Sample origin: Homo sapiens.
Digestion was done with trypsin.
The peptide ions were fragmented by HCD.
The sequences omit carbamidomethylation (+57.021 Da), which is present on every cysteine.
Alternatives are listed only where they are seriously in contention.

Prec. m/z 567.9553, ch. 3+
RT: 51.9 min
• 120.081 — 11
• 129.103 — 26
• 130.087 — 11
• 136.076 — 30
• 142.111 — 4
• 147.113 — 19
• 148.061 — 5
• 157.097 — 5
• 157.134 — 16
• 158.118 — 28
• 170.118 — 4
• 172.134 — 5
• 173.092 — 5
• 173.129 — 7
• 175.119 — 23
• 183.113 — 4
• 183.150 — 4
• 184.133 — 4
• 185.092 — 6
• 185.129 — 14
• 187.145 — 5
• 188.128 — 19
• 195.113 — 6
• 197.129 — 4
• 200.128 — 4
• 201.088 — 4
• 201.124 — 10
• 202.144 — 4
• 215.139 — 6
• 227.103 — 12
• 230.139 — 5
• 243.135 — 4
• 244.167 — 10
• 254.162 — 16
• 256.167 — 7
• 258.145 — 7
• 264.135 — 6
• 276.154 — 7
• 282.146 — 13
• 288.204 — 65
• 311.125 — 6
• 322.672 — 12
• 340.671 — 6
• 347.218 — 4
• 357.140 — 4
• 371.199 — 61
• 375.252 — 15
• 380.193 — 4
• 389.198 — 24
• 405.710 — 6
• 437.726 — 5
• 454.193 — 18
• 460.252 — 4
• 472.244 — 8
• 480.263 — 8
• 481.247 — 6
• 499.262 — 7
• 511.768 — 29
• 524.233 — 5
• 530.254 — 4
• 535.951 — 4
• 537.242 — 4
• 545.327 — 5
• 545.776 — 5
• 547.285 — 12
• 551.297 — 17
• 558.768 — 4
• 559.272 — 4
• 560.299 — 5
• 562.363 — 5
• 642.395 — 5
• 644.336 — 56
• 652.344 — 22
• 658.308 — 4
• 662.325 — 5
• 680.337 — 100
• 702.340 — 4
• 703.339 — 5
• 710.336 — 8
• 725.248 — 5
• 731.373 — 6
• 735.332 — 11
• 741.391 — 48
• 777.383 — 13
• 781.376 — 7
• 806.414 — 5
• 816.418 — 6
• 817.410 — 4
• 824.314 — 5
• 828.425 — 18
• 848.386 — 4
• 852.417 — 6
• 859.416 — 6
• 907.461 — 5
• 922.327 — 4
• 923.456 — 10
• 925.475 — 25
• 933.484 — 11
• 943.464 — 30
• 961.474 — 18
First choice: PRPEAEPPSPPSGDLR
Confidence: very high, 99%
Modifications: none; Molecular formula: C73H116N22O25; Monoisotopic mass: 1700.8482 Da; Explained intensity: 60%; Source protein: TBC1 domain family member 22A (TBC1D22A, Q8WUA7); Location: 124-139; Protein's organism: Homo sapiens; Neutral mass: 1700.844 Da; Order not fixed by the main ion series: P1-R2, P3-E4, G13-D14
Labelled peaks: internal PS-CO (157.097) | internal EA-CO (173.092) | y1 (175.119) | internal PS (185.092) | internal PP (195.113) | internal EA (201.088) | internal PE (227.103) | b2 (254.162) | internal PPS-H2O (264.135) | b5++ (276.154) | internal PPS (282.146) | y2 (288.204) | y6++ (322.672) | b6++ (340.671) | internal PSGD (357.140) | y7++ (371.199) | b7-H2O++ (380.193) | b7++ (389.198) | y8-H2O++ (405.710) | b8++ (437.726) | internal PPSGD (454.193) | y4 (460.252) | b4 (480.263) | y10++ (511.768) | internal PEAEP (524.233) | y5-NH3 (530.254) | y5 (547.285) | b5 (551.297) | y6 (644.336) | a6 (652.344) | b6-H2O (662.325) | b6 (680.337) | y7 (741.391) | y8 (828.425) | y9-H2O (907.461) | y9 (925.475) | a9 (933.484) | b9-H2O (943.464) | b9 (961.474)